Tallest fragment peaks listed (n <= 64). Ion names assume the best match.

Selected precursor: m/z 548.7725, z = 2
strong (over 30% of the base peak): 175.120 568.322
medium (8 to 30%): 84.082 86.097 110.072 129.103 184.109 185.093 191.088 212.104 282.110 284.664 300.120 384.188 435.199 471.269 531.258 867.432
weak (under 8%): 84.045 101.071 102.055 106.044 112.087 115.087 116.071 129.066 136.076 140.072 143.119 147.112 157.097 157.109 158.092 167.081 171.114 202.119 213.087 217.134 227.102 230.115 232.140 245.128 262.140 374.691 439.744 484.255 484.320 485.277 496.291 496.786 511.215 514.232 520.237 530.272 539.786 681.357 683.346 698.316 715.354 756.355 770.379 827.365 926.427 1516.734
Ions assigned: y1 +R at 175.120, y2 +G at 232.140, y5 +PAA at 471.269, y6 +P at 568.322, y6^2 at 284.664, y7 +D at 683.346, y8 +S at 770.379, y9 +P at 867.432, b2 +QT at 230.115, y1-18 at 157.109, y1-17 at 158.092, b2-18 at 212.104, b2-17 at 213.087, b5-18 at 511.215, a1 at 101.071, a2 at 202.119, int(AG) at 129.066, int(PS-28) at 157.097, int(PS-18) at 167.081, int(PS) at 185.093, int(PSD-18) at 282.110, int(PSD) at 300.120, imm(Q-17) at 84.045, imm(R-17) at 112.087
Top candidate: QTPSDPPAAGR
Assignment confidence: 0.99
Chemical formula: C45H73N15O17; Theoretical neutral mass: 1095.5309 Da; Cleavages seen: 7 of 10; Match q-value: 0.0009; From protein: L-ascorbate-6-phosphate lactonase UlaG (ulaG, A0ABY3YUL4); Location: 9-19; Organism: Streptomyces rimosus; Neutral mass: 1095.530 Da

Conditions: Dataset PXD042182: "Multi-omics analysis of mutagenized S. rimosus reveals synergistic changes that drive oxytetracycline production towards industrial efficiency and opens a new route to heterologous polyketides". Sample species: Streptomyces rimosus subsp. rimosus. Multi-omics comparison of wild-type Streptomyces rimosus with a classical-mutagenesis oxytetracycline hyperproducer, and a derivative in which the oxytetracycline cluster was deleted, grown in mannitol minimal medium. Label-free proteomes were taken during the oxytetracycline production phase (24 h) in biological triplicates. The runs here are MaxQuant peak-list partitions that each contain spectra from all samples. The sample: material: cells. Proteins were digested with trypsin. Instrument of acquisition: Q Exactive HF. The peak lists were processed by MaxQuant, which moves fragments of known charge to their 1+ m/z.